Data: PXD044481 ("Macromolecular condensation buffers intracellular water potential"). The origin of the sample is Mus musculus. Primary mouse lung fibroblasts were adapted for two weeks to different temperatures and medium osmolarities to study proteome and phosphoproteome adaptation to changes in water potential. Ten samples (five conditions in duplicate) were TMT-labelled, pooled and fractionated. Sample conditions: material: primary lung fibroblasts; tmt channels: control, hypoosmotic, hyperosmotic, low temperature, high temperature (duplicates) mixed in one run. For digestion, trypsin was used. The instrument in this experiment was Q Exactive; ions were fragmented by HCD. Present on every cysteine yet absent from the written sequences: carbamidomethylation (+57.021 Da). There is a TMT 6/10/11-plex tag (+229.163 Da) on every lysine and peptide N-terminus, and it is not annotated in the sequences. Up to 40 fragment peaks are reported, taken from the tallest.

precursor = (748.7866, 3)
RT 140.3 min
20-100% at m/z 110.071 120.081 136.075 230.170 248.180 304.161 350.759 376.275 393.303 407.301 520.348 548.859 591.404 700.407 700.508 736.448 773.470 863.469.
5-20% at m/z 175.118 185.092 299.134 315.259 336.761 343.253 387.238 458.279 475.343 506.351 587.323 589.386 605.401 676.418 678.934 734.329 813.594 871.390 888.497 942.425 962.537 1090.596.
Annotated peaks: y1+ (376.275); y2+ (475.343); y3+ (589.386); y4+ (676.418); y5+ (773.470); y5++ (387.238); y6+ (888.497); b1+ (343.253); b2+ (700.508); b2++ (350.759); b3+ (813.594); b3++ (407.301); b5++ (520.348); b6++ (548.859); b7++ (605.401); b8++ (678.934); b9++ (736.448); a1+ (315.259); PS internal (185.092); PSN internal (299.134); Imm-F (120.081); tag ion (230.170)
Candidate: LKIPEGLFDPSNVK
Probability: 0.99
Theoretical neutral mass: 2243.3498 Da | Matched intensity: 60% | Backbone bonds with an ion: 12 of 13 | Source protein: Actin-like protein 6A (Actl6a, Q9Z2N8) | Position in protein: 302-315 | Organism: Mus musculus | Order not shown by the fragments: P4-E5